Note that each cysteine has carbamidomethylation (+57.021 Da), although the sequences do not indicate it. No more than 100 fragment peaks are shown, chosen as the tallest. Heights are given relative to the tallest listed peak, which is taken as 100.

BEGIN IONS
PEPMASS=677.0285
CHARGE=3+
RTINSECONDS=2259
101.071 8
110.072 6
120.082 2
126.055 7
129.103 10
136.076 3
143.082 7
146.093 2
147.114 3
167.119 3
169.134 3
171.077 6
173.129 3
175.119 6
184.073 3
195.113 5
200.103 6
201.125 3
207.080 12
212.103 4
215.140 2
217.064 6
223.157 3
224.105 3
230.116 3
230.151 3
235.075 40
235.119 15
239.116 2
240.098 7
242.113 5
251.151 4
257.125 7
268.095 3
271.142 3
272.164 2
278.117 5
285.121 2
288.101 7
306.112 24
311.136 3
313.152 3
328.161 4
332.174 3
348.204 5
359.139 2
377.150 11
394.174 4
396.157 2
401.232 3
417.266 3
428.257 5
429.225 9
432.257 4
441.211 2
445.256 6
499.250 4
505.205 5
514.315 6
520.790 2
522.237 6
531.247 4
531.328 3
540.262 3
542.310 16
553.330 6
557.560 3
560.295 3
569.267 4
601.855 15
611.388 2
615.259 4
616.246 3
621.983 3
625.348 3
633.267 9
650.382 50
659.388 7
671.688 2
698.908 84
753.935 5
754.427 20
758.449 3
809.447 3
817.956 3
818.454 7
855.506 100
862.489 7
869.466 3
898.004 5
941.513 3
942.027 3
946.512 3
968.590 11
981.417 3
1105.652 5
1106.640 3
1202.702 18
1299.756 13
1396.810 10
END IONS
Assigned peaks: {"175.119": "y_1 +R", "432.257": "y_4 +VGT", "531.328": "y_5 +V", "659.388": "y_6 +Q", "758.449": "y_7 +V", "855.506": "y_8 +P", "428.257": "y_8²⁺", "968.590": "y_9 +I", "1105.652": "y_10 +H", "553.330": "y_10²⁺", "1202.702": "y_11 +P", "601.855": "y_11²⁺", "1299.756": "y_12 +P", "650.382": "y_12²⁺", "1396.810": "y_13 +P", "698.908": "y_13²⁺", "862.489": "y_16²⁺ +AQQ", "898.004": "y_17²⁺ +A", "941.513": "y_18²⁺ +S", "235.075": "b_2 +M[Oxidation]S", "306.112": "b_3 +A", "377.150": "b_4 +A", "505.205": "b_5 +Q", "633.267": "b_6 +Q", "531.247": "b_10²⁺", "753.935": "y_14-H2O²⁺", "754.427": "y_14-NH3²⁺", "817.956": "y_15-H2O²⁺", "818.454": "y_15-NH3²⁺", "171.077": "b_2-CH4SO", "217.064": "b_2-H2O", "242.113": "b_3-CH4SO", "288.101": "b_3-H2O", "313.152": "b_4-CH4SO", "359.139": "b_4-H2O", "441.211": "b_5-CH4SO", "569.267": "b_6-CH4SO", "615.259": "b_6-H2O", "616.246": "b_6-NH3", "522.237": "b_10-H2O²⁺", "207.080": "a_2", "278.117": "a_3", "143.082": "internal AA", "167.119": "internal PP-CO", "195.113": "internal PP", "200.103": "internal AQ", "212.103": "internal SAA-H2O", "223.157": "internal HI-CO", "230.116": "internal SAA", "235.119": "internal PH", "251.151": "internal HI", "257.125": "internal QQ", "271.142": "internal AAQ", "328.161": "internal AQQ", "332.174": "internal PPH", "348.204": "internal PHI", "429.225": "internal PPPH", "445.256": "internal PPHI", "542.310": "internal PPPHI", "101.071": "imm. Q", "110.072": "imm. H"}
Rank 1: M[Oxidation]SAAQQPPPHIPVQVVGTR [99%]
PTMs: oxidation on M1
Molecular formula: C88H145N27O26S
Theoretical neutral mass: 2028.0575 Da
Intensity explained: 84%
Backbone bonds with an ion: 16 of 18
Taxon: Homo sapiens

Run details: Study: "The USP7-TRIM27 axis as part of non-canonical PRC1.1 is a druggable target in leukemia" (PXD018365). The sample was sourced from Homo sapiens. Enzyme used for proteolysis: trypsin. Fragmentation by HCD; spectra measured on Q Exactive.